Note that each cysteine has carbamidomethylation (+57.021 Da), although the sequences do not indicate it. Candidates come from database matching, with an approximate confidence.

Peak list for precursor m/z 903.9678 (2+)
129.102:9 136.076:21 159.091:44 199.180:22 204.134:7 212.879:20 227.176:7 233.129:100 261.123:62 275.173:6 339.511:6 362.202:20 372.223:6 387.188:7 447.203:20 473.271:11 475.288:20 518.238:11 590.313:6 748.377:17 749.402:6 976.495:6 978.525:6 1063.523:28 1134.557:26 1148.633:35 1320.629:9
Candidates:
1. LLPYWASDISADLSAGK	99%
Bond coverage: 11 of 16
Observed mass: 1805.921 Da
Order taken from the database: P3-Y4, D8-I9, S10-A11, G16-K17
Annotation:
129.102 9 y1-18
136.076 21 imm. Y
159.091 44 imm. W
199.180 22 a2
204.134 7 y2
212.879 20 n/a
227.176 7 b2
233.129 100 PY-28 internal
261.123 62 PY internal
275.173 6 y3
339.511 6 n/a
362.202 20 y4
372.223 6 n/a
387.188 7 ASDI internal
447.203 20 PYW internal
473.271 11 n/a
475.288 20 y5
518.238 11 PYWA internal
590.313 6 y6
748.377 17 y8
749.402 6 n/a
976.495 6 y10
978.525 6 n/a
1063.523 28 y11
1134.557 26 y12
1148.633 35 n/a
1320.629 9 y13

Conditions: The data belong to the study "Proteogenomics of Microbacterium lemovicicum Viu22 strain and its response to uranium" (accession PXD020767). Taxon: Microbacterium sp. LEw-1055. Recorded for this sample: strain: Viu22. Protease used: trypsin. Data acquired on Q Exactive HF.